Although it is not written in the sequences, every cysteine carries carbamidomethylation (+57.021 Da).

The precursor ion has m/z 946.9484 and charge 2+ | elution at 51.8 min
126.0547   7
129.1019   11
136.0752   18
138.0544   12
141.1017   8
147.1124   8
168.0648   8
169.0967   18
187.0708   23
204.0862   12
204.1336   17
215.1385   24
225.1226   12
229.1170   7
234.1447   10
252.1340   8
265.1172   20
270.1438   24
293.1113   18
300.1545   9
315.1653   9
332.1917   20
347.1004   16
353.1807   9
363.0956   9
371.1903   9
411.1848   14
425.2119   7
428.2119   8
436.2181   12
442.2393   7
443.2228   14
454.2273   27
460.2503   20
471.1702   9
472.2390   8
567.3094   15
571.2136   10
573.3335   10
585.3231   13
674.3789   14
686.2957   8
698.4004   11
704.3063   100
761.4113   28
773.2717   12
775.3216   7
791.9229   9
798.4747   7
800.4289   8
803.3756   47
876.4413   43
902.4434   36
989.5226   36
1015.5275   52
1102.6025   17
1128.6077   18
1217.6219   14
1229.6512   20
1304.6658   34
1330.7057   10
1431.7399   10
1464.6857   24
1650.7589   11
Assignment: ELGECSDLLDSTIQQGK (prob. 99%)
Calculated monoisotopic mass: 1891.8833 Da
Explained intensity: 40%
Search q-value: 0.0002
From protein: Tensin-2-like (LOC116292063, A0A6P8HR52)
Protein positions: 659-675
Measured neutral mass: 1891.882 Da
Residues the ladder does not order: E1-L2
Fragment assignments: y1 at 147.1124; y2 at 204.1336; y3 at 332.1917; y4 at 460.2503; y5 at 573.3335; y6 at 674.3789; y7 at 761.4113; y8 at 876.4413; y9 at 989.5226; y10 at 1102.6025; y11 at 1217.6219; y12 at 1304.6658; y13 at 1464.6857; y15 at 1650.7589; b3 at 300.1545; y1-H2O at 129.1019; y3-NH3 at 315.1653; y4-H2O at 442.2393; y4-NH3 at 443.2228; b2-H2O at 225.1226; b4-H2O at 411.1848; b5-H2O at 571.2136; b7-H2O at 773.2717; a2 at 215.1385; internal GEC at 347.1004; internal CSD at 363.0956
Another precursor seems to contribute: YEPATTTIIVVPDEESK, charge 2, m/z 946.48; its peaks: y2 at 234.1447; b2 at 293.1113; y6 at 704.3063; y7 at 803.3756; y8 at 902.4434; y9 at 1015.5275; y10 at 1128.6077; y11 at 1229.6512; y12 at 1330.7057

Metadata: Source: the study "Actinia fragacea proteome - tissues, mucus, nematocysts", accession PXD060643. Sample species: Actinia fragacea. Sample details: extract: SDT buffer protein extract, trypsin digest. The digest was prepared with trypsin. Spectra from Q Exactive HF.